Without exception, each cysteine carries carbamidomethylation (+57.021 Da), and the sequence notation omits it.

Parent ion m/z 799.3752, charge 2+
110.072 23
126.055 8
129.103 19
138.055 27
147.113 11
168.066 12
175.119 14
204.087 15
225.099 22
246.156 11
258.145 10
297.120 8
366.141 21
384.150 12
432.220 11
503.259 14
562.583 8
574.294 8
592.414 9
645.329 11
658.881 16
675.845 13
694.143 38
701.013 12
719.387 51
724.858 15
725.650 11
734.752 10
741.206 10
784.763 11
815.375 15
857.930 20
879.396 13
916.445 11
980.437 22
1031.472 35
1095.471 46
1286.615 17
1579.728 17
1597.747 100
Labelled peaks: 147.113 = y1 +K | 1286.615 = y12 | 225.099 = b2 +HS | 129.103 = y1-H2O | 258.145 = y2-H2O | 1597.747 = parent | 110.072 = imm H
Peptide: HSSPQGDNDLTAVEK (low)
Precursor neutral mass: 1596.736 Da

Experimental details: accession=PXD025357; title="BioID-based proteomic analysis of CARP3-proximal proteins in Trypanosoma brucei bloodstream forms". The sample derives from Trypanosoma brucei. Conditions of this sample: material: cells; time: bloodstream form. The proteins were cleaved with trypsin. Data acquired on Q Exactive. Peaks come from MaxQuant's processed lists, in which most multiply charged fragments are given as 1+.